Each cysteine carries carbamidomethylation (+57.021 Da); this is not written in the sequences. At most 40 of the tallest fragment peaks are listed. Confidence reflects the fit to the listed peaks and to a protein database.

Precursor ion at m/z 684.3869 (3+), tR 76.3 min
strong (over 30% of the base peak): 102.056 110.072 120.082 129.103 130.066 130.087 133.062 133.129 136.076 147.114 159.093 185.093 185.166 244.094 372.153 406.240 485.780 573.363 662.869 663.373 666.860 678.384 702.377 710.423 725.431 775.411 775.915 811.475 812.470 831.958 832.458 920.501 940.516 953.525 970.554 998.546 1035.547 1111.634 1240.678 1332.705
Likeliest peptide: LVNRIESWLETHALLEK 0.99
PTMs: none
Molecular formula: C93H151N25O27
Calculated mass: 2050.1211 Da
Precursor error: +8.6 ppm
Explained intensity: 62%
Backbone bonds with an ion: 10 of 16
From protein: (E3-independent) E2 ubiquitin-conjugating enzyme (UBE2O, Q9C0C9)
Protein positions: 1138-1154
Measured neutral mass: 2050.139 Da
Fragment assignments:
ion	m/z
y1	147.114
y5	573.363
y6	710.423
y7	811.475
y7^2	406.240
y8	940.516
b6	725.431
b7	812.470
b8	998.546
b9	1111.634
b10	1240.678
b13^2	775.411
b14^2	831.958
y1-H2O	129.103
y1-NH3	130.087
y13-H2O^2	775.915
a2	185.166
a8	970.554
precursor-H2O^3	678.384
Imm-E	102.056
Imm-H	110.072
Imm-W	159.093
b14^2 isotope	832.458

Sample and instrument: The material is from Homo sapiens. Recorded for this sample: extract: whole proteome; method: triplex SILAC (light/medium/heavy), basic reversed-phase fractionation, Q Exactive; silac mix: light DMSO, medium lenalidomide 1 uM, heavy lenalidomide 10 uM; fraction: 23. Digestion enzyme: trypsin. Fragmentation: HCD.